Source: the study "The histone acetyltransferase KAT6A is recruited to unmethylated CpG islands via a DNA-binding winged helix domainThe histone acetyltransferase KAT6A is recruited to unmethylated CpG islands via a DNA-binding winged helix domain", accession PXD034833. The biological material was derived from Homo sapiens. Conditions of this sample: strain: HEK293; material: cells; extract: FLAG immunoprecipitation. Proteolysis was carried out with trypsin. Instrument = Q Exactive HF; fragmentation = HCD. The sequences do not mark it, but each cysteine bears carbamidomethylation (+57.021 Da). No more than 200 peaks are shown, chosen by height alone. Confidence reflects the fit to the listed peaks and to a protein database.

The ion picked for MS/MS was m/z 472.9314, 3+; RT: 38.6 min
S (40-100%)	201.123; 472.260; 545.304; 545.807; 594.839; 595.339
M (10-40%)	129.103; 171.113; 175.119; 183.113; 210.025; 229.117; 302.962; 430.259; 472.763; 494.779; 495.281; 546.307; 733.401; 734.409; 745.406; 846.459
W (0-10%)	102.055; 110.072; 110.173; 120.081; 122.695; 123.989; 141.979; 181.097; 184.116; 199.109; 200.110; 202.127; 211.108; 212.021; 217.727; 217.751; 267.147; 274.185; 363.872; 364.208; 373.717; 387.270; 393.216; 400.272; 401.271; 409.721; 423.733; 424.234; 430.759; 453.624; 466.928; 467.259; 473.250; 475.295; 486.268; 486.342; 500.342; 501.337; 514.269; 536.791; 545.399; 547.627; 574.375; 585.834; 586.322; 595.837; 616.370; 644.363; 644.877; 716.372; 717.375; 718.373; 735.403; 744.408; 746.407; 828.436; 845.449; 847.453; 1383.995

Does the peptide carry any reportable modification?
None to report.

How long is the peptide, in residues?
Residues: 12.

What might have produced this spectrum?
EVVTEIRDKATR, very strong, 99%

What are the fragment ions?
y1 175.119
y4 475.295
y6^2 373.717
y7^2 430.259
y8^2 494.779
y9^2 545.304
y9^3 363.872
y10^2 594.839
b2 229.117
y8-17^2 486.268
y9-17^2 536.791
y10-18^2 585.834
y10-17^2 586.322
b2-18 211.108
a1 102.055
a2 201.123
precursor-18^3 466.928
a2+i 202.127
y9^3+i 364.208
y7^2+i 430.759
precursor-18^3+i 467.259
y8^2+i 495.281
y9^2+i 545.807
y9^2+2i 546.307
y10^2+i 595.339
y10^2+2i 595.837